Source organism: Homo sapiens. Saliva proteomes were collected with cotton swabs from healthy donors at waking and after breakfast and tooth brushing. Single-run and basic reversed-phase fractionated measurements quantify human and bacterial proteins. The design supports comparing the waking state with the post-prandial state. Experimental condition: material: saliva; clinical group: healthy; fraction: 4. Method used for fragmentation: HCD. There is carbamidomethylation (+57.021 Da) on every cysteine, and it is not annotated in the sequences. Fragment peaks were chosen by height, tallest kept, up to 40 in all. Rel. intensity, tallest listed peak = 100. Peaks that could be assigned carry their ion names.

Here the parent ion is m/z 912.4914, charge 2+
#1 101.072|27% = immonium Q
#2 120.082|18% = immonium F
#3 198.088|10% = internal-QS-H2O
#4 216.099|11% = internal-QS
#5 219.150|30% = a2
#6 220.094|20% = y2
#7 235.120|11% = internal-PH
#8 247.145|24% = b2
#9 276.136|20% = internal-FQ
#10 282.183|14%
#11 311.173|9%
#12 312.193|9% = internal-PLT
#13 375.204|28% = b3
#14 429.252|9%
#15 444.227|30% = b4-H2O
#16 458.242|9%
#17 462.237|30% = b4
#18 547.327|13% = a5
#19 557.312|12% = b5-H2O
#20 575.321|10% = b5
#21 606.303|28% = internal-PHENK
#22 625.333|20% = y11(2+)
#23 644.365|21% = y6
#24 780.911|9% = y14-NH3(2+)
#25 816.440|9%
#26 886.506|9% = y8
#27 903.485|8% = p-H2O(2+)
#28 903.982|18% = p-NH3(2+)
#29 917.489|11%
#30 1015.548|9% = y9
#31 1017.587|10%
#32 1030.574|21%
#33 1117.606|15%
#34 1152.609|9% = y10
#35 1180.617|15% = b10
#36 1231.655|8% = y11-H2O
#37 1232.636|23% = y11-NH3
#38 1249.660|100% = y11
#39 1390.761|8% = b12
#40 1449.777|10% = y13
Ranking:
1. VFQSLPHENKPLTLSN, probability 99%
PTMs: none; Theoretical neutral mass: 1822.9577 Da; Bond coverage: 10 of 15; Protein's organism: Homo sapiens